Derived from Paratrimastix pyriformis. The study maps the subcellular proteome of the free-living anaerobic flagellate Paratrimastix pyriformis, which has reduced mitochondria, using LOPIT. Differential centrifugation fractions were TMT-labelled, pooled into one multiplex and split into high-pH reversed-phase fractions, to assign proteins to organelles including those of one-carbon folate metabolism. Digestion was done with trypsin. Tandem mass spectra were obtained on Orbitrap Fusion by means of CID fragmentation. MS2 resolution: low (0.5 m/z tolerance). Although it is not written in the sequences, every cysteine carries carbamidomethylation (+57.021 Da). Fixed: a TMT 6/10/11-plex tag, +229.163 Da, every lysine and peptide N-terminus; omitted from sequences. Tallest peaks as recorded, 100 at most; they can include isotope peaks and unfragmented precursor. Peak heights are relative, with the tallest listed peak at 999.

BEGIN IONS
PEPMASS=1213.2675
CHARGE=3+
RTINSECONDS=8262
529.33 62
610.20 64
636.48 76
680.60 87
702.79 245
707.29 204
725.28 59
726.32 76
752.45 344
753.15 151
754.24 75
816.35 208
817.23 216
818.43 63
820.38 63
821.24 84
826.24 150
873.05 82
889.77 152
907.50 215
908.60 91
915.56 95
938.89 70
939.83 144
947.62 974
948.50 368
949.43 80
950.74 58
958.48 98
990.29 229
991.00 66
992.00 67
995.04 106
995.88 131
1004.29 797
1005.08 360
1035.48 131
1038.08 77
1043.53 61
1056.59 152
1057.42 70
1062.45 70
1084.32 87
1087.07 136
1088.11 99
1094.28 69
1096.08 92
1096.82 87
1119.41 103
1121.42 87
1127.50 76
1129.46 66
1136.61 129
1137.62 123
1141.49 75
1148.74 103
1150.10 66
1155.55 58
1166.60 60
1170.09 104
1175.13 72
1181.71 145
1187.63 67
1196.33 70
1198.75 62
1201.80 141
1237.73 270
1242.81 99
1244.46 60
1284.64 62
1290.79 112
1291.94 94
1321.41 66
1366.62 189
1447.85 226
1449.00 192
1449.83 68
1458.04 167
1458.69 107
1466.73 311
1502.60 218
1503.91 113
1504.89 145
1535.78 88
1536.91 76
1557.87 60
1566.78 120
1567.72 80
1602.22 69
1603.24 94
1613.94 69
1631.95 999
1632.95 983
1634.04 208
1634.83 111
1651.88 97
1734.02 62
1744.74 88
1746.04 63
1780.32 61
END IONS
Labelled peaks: 636.48 is y5, 707.29 is y6, 726.32 is b4, 752.45 is b11++, 816.35 is y15++, 820.38 is y7, 826.24 is b12++, 873.05 is y16++, 907.50 is y8, 908.60 is y8 iso1, 947.62 is b14++, 1004.29 is b15++, 1035.48 is y9, 1056.59 is b7, 1057.42 is b7 iso1, 1096.08 is b17++, 1136.61 is y10, 1237.73 is y11, 1242.81 is b20-H2O++, 1290.79 is b9, 1366.62 is b22++, 1447.85 is y13, 1449.00 is y13 iso1, 1466.73 is b24++, 1503.91 is b11, 1566.78 is b26++, 1602.22 is b27++, 1613.94 is y15-H2O, 1631.95 is y15, 1632.95 is y15 iso1
Ranking:
1. VHLM[Oxidation]NTDYANVFQDLPSPLTTQSIAEACTR, very high
Modified residues: oxidation on M4; Elemental formula: C154[13C]4H250N41[15N]O52S2; Calculated mass: 3636.7755 Da; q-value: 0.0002; Source protein: V-type proton ATPase subunit (PAPYR_3653, A0ABQ8UM46); Residues: 42-71; Organism: Paratrimastix pyriformis; Observed mass: 3636.781 Da; Order not fixed by the main ion series: V1-M4, N5-D7, Y8-A9, N10-V11, Q13-D14, P16-S17, P18-L19, C28-R30